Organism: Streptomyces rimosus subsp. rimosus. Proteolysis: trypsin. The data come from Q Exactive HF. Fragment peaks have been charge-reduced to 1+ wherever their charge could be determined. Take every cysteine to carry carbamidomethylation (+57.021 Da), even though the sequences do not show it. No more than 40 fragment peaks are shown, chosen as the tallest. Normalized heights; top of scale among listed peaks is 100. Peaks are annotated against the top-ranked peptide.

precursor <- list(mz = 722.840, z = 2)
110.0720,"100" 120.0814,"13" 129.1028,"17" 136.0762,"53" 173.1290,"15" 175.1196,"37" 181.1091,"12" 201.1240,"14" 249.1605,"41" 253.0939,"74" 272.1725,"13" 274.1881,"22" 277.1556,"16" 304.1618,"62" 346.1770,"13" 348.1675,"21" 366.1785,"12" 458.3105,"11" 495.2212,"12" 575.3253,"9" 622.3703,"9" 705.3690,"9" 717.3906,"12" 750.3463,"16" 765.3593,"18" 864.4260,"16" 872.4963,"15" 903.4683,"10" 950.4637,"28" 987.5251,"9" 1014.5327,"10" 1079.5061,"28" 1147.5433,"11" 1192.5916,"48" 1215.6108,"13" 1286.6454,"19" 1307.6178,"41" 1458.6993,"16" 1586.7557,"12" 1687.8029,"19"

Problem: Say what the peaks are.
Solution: 110.07 immonium H | 253.09 b2+ | 304.16 y2+ | 1192.59 y10+ | 1307.62 y11+ | 175.12 y1+ | 1079.51 y9+ | 950.46 y8+ | 750.35 y6+ | 173.13 int(SL-CO) | 201.12 int(SL) | 495.22 b4+ | 366.18 b3+

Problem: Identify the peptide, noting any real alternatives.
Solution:
1. HDLESLTVMDER - high, 99%

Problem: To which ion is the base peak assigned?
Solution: m/z 110.0720: immonium H, the immonium ion of histidine.